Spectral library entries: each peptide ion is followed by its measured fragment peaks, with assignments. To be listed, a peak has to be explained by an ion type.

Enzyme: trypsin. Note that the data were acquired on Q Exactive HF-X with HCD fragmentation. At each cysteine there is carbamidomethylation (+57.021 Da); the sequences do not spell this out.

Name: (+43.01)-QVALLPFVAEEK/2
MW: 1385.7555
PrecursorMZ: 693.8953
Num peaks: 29
101.073 12 imm. Q
120.083 9 imm. F
129.104 5 y1-H2O
130.088 5 y1-NH3
144.079 17 a1
147.115 12 y1
172.074 89 b1
185.130 5 int(AL)
217.137 6 int(PF-CO)
245.133 7 int(PF)
254.117 10 b2-NH3
258.150 6 y2-H2O
271.144 69 b2
276.160 5 y2
325.155 24 b3-NH3
342.182 100 b3
344.201 10 int(PFV)
405.202 6 y3
438.241 9 b4-NH3
455.268 30 b4
476.243 15 y4
544.285 9 int(PFVAE)
575.310 8 y5
673.326 8 int(PFVAEE)
819.435 92 y7
932.516 38 y8
1045.608 20 y9
1116.648 20 y10
1215.703 12 y11
Certainty: high, 90%

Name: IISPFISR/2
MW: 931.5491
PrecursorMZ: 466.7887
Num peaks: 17
120.083 13 imm. F
175.122 8 y1
199.183 76 a2
227.179 31 b2
262.156 4 y2
310.186 19 y5++
314.213 4 b3
332.166 4 int(SPF)
353.703 6 y6++
375.242 5 y3
445.252 3 int(ISPF)
522.310 12 y4
619.365 32 y5
688.382 4 y6-H2O
689.378 4 y6-NH3
706.397 100 y6
819.482 15 y7
Certainty: very high, 99%

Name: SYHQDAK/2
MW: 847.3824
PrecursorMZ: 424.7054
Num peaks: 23
110.073 61 imm. H
129.104 92 y1-H2O
130.088 33 y1-NH3
136.078 48 imm. Y
147.115 45 y1
200.142 9 y2-H2O
201.126 7 y2-NH3
218.153 88 y2
223.111 100 a2
251.106 11 b2
266.129 18 int(HQ)
299.655 35 y5++
301.133 6 int(YH)
333.183 8 y3
370.156 15 b3-H2O
388.169 21 b3
444.215 13 y4-NH3
452.195 9 int(HQDA)
461.242 15 y4
544.223 6 int(YHQD)
580.289 6 y5-H2O
598.303 57 y5
631.257 40 b5
Certainty: very high, 98%

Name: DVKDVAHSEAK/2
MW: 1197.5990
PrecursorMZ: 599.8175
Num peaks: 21
129.104 100 y1-H2O
130.088 13 y1-NH3
147.115 21 y1
187.111 32 a2
215.107 7 b2
218.153 21 y2
244.133 7 int(KD)
343.198 6 b3
419.712 5 y8-H2O++
434.231 9 y4
458.230 16 b4
484.249 8 y9-NH3++
492.767 51 y9++
542.302 26 y10++
571.288 13 y5
590.805 14 prec-H2O++
642.327 17 y6
741.399 22 y7
856.427 47 y8
981.471 10 b9
984.526 14 y9
Certainty: very high, 99%